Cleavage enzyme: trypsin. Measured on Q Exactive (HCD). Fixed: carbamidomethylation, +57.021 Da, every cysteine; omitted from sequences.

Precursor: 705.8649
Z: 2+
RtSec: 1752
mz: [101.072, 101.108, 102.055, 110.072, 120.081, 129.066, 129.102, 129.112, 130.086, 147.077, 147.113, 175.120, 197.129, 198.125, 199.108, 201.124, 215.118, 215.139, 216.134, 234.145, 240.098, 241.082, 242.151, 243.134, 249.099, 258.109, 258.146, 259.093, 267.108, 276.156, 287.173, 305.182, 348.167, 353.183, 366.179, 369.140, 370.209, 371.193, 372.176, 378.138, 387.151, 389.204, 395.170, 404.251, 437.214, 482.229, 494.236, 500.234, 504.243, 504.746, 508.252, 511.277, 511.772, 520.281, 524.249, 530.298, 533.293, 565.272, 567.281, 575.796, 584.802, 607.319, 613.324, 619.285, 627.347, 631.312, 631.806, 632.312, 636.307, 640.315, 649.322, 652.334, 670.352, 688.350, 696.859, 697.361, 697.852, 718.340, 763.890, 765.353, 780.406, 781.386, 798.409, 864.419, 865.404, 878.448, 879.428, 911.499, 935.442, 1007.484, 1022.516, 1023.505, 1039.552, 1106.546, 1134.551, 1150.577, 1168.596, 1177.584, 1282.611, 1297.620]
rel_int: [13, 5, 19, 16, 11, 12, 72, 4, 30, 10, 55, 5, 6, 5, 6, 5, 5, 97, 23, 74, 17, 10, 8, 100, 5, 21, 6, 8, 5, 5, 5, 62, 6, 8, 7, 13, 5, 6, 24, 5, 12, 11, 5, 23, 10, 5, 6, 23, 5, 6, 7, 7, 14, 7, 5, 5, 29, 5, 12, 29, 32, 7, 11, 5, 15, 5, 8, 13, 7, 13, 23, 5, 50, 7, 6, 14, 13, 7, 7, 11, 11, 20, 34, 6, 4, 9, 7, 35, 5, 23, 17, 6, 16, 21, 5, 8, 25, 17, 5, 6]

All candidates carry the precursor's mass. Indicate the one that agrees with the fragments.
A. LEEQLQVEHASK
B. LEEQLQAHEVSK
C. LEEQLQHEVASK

The answer is C. Matched fragment ions of the b and y series: 18 for A, 16 for B and 21 for C.

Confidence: confident, 99%
Peak annotations:
mz,ion
101.072,immonium Q
101.108,immonium K
102.055,immonium E
110.072,immonium H
129.102,y1-H2O
130.086,y1-NH3
147.113,y1
215.139,a2
216.134,y2-H2O
234.145,y2
240.098,EQ-H2O internal
241.082,EE-H2O internal
242.151,QL internal
243.134,b2
249.099,HE-H2O internal
258.109,EQ internal
258.146,VAS internal
259.093,EE internal
267.108,HE internal
287.173,y3-H2O
305.182,y3
348.167,HEV-H2O internal
353.183,EQL-H2O internal
366.179,HEV internal
369.140,EEQ-H2O internal
370.209,QLQ internal
371.193,EQL internal
372.176,b3
387.151,EEQ internal
395.170,QHE internal
404.251,y4
437.214,HEVA internal
482.229,b4-H2O
494.236,QHEV internal
500.234,b4
504.243,b8 2+
508.252,LQHE internal
511.277,y9-H2O 2+
511.772,y9-NH3 2+
520.281,y9 2+
533.293,y5
575.796,y10-H2O 2+
584.802,y10 2+
613.324,b5
640.315,y11-H2O 2+
649.322,y11 2+
670.352,y6
696.859,prec-H2O 2+
780.406,y7-H2O
781.386,y7-NH3
798.409,y7
911.499,y8
1007.484,b8
1039.552,y9
1106.546,b9
1150.577,y10-H2O
1168.596,y10
1177.584,b10